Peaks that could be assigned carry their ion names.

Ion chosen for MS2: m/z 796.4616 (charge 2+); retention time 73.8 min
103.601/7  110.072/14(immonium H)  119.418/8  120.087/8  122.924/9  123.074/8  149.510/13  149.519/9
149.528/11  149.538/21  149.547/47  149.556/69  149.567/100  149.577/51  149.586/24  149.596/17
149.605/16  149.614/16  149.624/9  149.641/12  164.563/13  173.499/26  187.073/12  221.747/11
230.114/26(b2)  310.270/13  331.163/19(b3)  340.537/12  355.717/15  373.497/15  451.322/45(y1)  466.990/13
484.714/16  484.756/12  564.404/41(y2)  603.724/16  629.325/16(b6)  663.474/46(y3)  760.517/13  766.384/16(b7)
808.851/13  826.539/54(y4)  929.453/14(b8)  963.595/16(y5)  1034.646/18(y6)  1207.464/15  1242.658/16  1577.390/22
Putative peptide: TQTVQAHYVLK[TMTpro] (high, 99%)
Formula: C66[13C]7H119N17[15N]2O20 | Monoisotopic mass: 1590.9054 Da | Share of listed intensity explained: 31% | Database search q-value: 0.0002 | Organism: Bos taurus | Order taken from the database: T1-Q2, V4-Q5

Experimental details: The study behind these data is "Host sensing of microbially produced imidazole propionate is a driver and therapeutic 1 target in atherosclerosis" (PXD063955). The specimen is from Mus musculus. Digestion of the proteins employed trypsin. The mass spectrometer used was Orbitrap Fusion, with HCD as the fragmentation method.